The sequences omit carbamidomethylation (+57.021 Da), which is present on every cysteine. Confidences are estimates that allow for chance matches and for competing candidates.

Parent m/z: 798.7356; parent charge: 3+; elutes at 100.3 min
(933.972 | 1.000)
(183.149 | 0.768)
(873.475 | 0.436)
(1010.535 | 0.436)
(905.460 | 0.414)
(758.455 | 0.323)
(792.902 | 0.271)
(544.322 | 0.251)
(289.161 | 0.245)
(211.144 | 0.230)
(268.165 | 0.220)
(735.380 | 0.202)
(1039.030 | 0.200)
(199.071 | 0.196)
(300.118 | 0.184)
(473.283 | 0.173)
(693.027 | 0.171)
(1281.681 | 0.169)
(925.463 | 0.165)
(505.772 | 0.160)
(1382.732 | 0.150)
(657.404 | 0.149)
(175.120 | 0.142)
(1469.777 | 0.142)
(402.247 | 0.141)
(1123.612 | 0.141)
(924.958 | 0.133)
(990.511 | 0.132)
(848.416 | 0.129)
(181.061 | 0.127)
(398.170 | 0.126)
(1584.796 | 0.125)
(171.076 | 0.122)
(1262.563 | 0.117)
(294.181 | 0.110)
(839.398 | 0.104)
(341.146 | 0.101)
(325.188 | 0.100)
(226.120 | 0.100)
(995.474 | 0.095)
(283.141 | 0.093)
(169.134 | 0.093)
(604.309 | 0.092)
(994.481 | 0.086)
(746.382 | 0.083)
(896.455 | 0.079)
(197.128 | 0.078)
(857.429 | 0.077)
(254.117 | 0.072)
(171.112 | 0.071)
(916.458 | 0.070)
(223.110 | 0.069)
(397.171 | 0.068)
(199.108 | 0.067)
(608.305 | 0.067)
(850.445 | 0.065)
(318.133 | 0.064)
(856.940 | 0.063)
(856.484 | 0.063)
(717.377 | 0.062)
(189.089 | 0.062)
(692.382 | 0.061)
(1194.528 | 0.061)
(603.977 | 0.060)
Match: ESTPIGPQDSTGTLHDTLAALGGR (99%)
Modified residues: none | Formula: C100H164N30O38 | Matched intensity: 82% | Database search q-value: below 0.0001 | Source protein: Methionyl-tRNA formyltransferase (fmt, Q1LHE0) | Residues: 178-201 | Precursor neutral mass: 2393.185 Da
Peak labels:
y1 175.12
y3 289.16
y4 402.25
y5 473.28
y6 544.32
y7 657.40
y8 758.46
y9 873.48
y10 1010.54
y10^2 505.77
y11 1123.61
y13 1281.68
y14 1382.73
y15 1469.78
y15^2 735.38
y16 1584.80
y16^2 792.90
y17^2 856.94
y18^2 905.46
y19^2 933.97
y20^2 990.51
y21^2 1039.03
y21^3 693.03
b3 318.13
y17-NH3^2 848.42
y18-H2O^2 896.46
y19-H2O^2 924.96
y19-NH3^2 925.46
b2-H2O 199.07
b3-H2O 300.12
b4-H2O 397.17
a2 189.09
int. IG 171.11
int. PI-CO 183.15
int. TP 199.11
int. PI 211.14
int. PQ 226.12
int. PIG 268.17
int. GPQ 283.14
int. PQD 341.15
int. GPQD 398.17
int. PIGPQD 608.31

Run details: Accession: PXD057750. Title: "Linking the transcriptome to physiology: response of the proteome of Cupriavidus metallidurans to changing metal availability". The origin of the sample is Cupriavidus metallidurans CH34. The sample: medium: Tris-buffered mineral salt medium with sodium gluconate. The protease used was trypsin. Fragmentation by HCD; spectra measured on Orbitrap Exploris 480.